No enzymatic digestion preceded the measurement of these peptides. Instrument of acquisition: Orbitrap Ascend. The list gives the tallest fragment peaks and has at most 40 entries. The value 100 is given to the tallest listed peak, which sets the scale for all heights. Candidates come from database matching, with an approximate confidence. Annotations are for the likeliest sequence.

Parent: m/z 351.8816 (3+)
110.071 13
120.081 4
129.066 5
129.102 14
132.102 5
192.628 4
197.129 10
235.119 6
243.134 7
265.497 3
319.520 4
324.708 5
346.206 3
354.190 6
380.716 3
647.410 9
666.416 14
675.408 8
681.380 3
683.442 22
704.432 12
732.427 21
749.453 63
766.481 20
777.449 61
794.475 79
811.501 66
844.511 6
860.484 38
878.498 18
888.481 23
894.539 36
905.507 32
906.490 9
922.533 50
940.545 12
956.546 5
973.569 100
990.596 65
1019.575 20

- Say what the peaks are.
  132.102  y1
192.628  b3^2+
666.416  b6
794.475  b7
922.533  b8
243.134  y2-NH3
324.708  b6-H2O^2+
777.449  b7-NH3
905.507  b8-NH3
766.481  a7
894.539  a8
346.206  p-NH3^3+

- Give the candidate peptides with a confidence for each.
  - ARRPKGQQL 98%

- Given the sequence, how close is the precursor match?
  The m/z calculates to 351.8807, so the error is +2.5 ppm.

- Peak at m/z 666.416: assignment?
  The ion observed at m/z 666.416 is b6. It represents the first 6 residues (ARRPKG), charge 1+.

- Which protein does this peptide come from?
  Endoplasmic reticulum aminopeptidase 2 (ERAP2, Q6P179), residues 863 to 871.

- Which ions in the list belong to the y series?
  y1.